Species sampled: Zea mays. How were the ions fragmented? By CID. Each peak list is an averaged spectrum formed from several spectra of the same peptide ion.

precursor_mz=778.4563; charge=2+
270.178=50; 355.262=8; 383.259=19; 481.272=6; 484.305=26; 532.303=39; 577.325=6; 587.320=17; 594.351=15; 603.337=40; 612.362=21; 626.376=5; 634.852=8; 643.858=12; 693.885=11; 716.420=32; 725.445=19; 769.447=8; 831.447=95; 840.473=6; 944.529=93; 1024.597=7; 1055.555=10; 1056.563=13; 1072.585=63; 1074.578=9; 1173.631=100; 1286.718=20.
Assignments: y(5) 532.30, y(6) 603.34, y(7) 716.42, y(8) 831.45, y(9) 944.53, y(10) 1072.59, y(11) 1173.63, y(11)++ 587.32, y(12) 1286.72, y(12)++ 643.86, b(3) 270.18, b(4) 383.26, b(5) 484.31, b(6) 612.36, b(7) 725.45, b(8) 840.47, b(10) 1024.60, y(10)-NH3 1055.56, y(12)-H2O++ 634.85, b(6)-H2O 594.35, a(4) 355.26, p-H2O++ 769.45, y(10)-NH3 M+1 1056.56
Possible identities:
1. GLVITQLDLASQGLK, 0.99
Mods: none
Elemental formula: C69H122N18O22
Share of listed intensity explained: 95%
Order taken from the database: G1-V3, S11-K15